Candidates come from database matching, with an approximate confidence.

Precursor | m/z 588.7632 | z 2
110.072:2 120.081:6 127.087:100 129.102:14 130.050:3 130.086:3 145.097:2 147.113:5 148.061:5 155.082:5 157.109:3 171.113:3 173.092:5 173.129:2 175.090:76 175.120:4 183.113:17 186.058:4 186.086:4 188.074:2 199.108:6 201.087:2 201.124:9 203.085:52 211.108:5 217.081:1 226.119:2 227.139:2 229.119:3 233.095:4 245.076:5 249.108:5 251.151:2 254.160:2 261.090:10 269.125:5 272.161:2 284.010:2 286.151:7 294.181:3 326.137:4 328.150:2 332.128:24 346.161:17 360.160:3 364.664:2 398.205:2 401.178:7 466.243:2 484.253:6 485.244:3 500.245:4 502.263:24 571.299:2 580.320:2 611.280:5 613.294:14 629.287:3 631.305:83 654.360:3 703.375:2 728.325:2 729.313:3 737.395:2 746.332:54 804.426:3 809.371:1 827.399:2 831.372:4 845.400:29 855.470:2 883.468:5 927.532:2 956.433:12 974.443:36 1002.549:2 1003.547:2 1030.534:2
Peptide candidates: {"AMEVDERPTE": 0.99}
PTMs: none | Calculated mass: 1175.5129 Da | Error: -0.9 ppm | Cleavages seen: 8 of 9 | Protein match: 26S proteasome regulatory subunit 6A (PSMC3, P17980) | Location: 174-183 | Organism: Homo sapiens | Neutral mass: 1175.512 Da
Annotation:
y1-H2O: 130.05
y1: 148.06
internal PT-CO: 171.11
a2: 175.09
internal PT: 199.11
internal EV-CO: 201.12
b2: 203.09
internal EV-H2O: 211.11
internal DE-CO: 217.08
internal EV: 229.12
internal ME-CO: 233.10
internal DE: 245.08
y2: 249.11
internal RP: 254.16
internal ME: 261.09
internal ER: 286.15
y3-H2O: 328.15
b3: 332.13
y3: 346.16
internal MEV: 360.16
y6-H2O²⁺: 364.66
internal DER: 401.18
y4-H2O: 484.25
internal VDER: 500.25
y4: 502.26
y5-H2O: 613.29
y5: 631.31
y6-H2O: 728.33
y6: 746.33
b7: 831.37
y7: 845.40
y8-H2O: 956.43
y8: 974.44

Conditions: Sample: Homo sapiens. Fragmentation used: HCD.